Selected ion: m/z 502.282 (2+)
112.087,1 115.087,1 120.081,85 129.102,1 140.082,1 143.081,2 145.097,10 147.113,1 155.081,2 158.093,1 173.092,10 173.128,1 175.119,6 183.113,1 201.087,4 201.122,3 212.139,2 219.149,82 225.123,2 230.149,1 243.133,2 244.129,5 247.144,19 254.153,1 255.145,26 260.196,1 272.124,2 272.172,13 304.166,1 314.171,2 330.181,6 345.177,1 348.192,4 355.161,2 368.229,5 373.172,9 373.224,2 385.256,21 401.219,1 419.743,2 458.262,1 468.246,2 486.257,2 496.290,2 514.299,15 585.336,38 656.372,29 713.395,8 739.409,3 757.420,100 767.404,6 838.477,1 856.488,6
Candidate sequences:
1. FVTAAELPR | 99%
Mods: none | Molecular formula: C46H74N12O13 | Calculated monoisotopic mass: 1002.5498 Da | Backbone bonds with an ion: 8 of 8 | Measured neutral mass: 1002.549 Da
Explained peaks:
- 112.087: imm. R-NH3
- 115.087: internal AA-CO
- 120.081: imm. F
- 143.081: internal AA
- 145.097: internal TA-CO
- 155.081: internal TA-H2O
- 158.093: y1-NH3
- 173.092: internal TA
- 173.128: internal VT-CO
- 175.119: y1
- 183.113: internal VT-H2O
- 201.087: internal AE
- 201.122: internal VT
- 219.149: a2
- 225.123: internal EL-H2O
- 243.133: internal EL
- 244.129: internal TAA
- 247.144: b2
- 255.145: y2-NH3
- 272.124: internal AAE
- 272.172: y2
- 314.171: internal AEL
- 330.181: b3-H2O
- 348.192: b3
- 368.229: y3-NH3
- 373.172: internal TAAE
- 385.256: y3
- 401.219: b4-H2O
- 419.743: y8-H2O++
- 496.290: y4-H2O
- 514.299: y4
- 585.336: y5
- 656.372: y6
- 739.409: y7-H2O
- 757.420: y7
- 838.477: y8-H2O
- 856.488: y8

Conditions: Sample conditions: run type: standard. Dissociation method: HCD. No biological sample was used; the peptides were synthesised.